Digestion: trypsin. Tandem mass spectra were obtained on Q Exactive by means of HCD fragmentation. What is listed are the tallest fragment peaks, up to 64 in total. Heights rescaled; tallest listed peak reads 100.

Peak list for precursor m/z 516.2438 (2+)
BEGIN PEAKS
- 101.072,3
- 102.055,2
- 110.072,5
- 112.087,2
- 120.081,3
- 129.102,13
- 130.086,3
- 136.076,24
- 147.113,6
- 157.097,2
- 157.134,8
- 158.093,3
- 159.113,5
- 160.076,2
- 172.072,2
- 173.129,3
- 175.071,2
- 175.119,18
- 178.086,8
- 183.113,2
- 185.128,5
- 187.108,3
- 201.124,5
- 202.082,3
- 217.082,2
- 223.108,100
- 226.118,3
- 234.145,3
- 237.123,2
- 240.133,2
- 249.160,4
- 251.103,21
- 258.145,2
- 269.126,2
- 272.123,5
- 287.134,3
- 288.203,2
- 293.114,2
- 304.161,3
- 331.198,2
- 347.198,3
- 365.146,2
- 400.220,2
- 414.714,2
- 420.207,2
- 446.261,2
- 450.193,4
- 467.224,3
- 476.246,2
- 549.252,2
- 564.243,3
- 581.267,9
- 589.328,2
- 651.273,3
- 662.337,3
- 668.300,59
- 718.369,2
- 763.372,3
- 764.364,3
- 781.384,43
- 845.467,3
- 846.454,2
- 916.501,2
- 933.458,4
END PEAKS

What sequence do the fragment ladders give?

Since the precursor at m/z 516.2438 has charge 2+, its neutral mass is 1030.473 Da.

y ions, from the C-terminus, starting at water plus a proton (19.018):
y1 175.119: +156.101 = R
y2 304.161: +129.042 = E
y3 467.224: +163.063 = Y
y4 581.267: +114.043 = N
y5 668.300: +87.033 = S
y6 781.384: +113.084 = L/I
From the last y ion up to MH+: 250.10 = a gap consistent with C + F, or S + Y

Combined: [gap 250.10]LSNYER. These steps give only the mass of each gap. Leu and Ile weigh the same, so both are written L.

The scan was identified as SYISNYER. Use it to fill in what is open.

SY weighs 250.095, for the gap of 250.10.
Whole peptide: calculated 1030.472 Da, measured 1030.473.

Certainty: confident, 99%
Assignments: Imm-E = 102.055, Imm-R-NH3 = 112.087, Imm-Y = 136.076, y1-NH3 = 158.093, internal IS-CO = 173.129, y1 = 175.119, internal IS-H2O = 183.113, internal IS = 201.124, internal SN = 202.082, a2 = 223.108, b2 = 251.103, y2-NH3 = 287.134, internal YE = 293.114, y2 = 304.161, internal SNY = 365.146, y3 = 467.224, y4-NH3 = 564.243, y4 = 581.267, y5-NH3 = 651.273, y5 = 668.300, y6-H2O = 763.372, y6-NH3 = 764.364, y6 = 781.384